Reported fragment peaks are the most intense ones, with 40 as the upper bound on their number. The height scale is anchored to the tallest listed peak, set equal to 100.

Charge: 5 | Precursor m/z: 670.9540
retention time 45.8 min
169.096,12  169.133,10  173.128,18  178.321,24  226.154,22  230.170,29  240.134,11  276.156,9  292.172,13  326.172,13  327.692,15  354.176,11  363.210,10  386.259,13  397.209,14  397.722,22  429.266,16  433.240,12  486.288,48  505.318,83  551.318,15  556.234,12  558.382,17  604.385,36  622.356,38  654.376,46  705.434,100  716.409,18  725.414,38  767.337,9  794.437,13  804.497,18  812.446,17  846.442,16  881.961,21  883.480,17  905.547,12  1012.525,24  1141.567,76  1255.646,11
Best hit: AQGPAASAEEPK(+229.16)PVEAPAANSDQTVTVK(+229.16)E
Match confidence: very likely
Modified residues: a TMT 6/10/11-plex tag on K12 and a TMT 6/10/11-plex tag on K28 | Backbone bonds with an ion: 8 of 28 | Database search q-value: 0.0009 | Neutral mass: 3349.734 Da
Peak assignments:
- cleaved tag, 230.170
- internal-PAA, 240.134
- internal-PVE, 326.172
- b4, 354.176
- internal-PVEA, 397.209
- y2, 505.318
- internal-PAANSD, 556.234
- internal-TVK(+229.16), 558.382
- y3, 604.385
- y4, 705.434
- y5, 804.497
- b15++, 846.442
- b16++, 881.961
- y6, 905.547

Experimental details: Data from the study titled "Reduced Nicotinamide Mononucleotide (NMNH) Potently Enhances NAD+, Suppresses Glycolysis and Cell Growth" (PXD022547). In terms of species, the sample is from Homo sapiens. Recorded for this sample: material: cultured cells. Digested with trypsin. Which instrument and fragmentation? Orbitrap Fusion Lumos and HCD.